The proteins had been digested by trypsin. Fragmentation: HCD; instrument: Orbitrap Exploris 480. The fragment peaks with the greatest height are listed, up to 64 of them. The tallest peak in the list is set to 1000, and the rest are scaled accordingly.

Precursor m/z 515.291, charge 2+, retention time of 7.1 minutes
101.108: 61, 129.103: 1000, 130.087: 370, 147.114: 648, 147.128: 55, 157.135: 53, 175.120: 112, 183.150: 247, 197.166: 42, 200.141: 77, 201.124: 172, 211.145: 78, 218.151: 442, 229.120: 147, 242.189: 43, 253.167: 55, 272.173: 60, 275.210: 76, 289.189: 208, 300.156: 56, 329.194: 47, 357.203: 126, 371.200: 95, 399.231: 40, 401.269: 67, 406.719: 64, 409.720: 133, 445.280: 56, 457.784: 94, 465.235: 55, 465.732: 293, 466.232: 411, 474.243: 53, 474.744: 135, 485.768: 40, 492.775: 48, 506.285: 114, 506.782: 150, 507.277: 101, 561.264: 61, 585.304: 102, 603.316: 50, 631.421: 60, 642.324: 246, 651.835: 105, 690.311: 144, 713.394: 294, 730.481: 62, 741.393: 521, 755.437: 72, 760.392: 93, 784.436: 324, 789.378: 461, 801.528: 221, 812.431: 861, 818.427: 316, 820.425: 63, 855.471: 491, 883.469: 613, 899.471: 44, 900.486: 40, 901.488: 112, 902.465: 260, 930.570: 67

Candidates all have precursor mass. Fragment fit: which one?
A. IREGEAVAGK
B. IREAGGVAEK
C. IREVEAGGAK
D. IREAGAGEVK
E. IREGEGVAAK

E. Counting the matched b and y ions gives 6 for A, 4 for B, 7 for C, 4 for D and 12 for E.

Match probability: 99%
Peak annotations: 147.114 (y1), 218.151 (y2), 289.189 (y3), 445.280 (y5), 760.392 (y8), 585.304 (b5), 642.324 (b6), 741.393 (b7), 371.200 (b7++), 812.431 (b8), 406.719 (b8++), 883.469 (b9), 129.103 (y1-H2O), 130.087 (y1-NH3), 200.141 (y2-H2O), 201.124 (y2-NH3), 899.471 (y9-NH3), 253.167 (b2-NH3), 713.394 (a7), 784.436 (a8), 855.471 (a9), 506.285 (parent-H2O++), 506.782 (parent-NH3++), 101.108 (Imm-K)